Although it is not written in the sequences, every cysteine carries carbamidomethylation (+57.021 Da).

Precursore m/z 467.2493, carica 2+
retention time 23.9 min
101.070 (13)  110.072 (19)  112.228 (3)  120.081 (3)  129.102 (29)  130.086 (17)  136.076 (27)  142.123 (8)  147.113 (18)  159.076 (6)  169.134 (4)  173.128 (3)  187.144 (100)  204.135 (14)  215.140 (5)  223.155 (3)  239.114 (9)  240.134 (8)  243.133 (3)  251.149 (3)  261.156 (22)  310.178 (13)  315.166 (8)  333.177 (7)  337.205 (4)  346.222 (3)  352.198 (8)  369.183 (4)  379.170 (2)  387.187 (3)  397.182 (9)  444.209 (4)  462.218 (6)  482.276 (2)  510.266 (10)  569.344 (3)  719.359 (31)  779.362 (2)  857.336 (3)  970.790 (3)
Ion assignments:
- 147.11: y1 +K
- 204.14: y2 +G
- 333.18: y3 +E
- 462.22: y4 +E
- 719.36: y7 +GSI
- 215.14: b2 +TI
- 129.10: y1-H2O
- 130.09: y1-NH3
- 315.17: y3-H2O
- 444.21: y4-H2O
- 187.14: a2
- 243.13: internal-IE
- 387.19: internal-GSIE
Rank 1: TIGSIEEGK (prob. 99%)
Molecular formula: C39H68N10O16
Precursor error: +2.8 ppm
Bond coverage: 5 of 8
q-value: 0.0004
From protein: Imidazolonepropionase (hutI, S5ZYQ6)
Position in protein: 357-365
Order not fixed by the main ion series: T1-I2, G3-I5

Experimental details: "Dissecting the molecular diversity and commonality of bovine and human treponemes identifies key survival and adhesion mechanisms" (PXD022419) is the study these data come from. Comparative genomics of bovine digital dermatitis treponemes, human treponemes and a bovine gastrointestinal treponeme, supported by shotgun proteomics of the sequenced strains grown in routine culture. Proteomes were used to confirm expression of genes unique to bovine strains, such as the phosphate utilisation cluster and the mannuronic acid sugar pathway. The sample: organism: Treponema pedis; material: cell pellet. The proteins underwent trypsin digestion. Recorded on Q Exactive.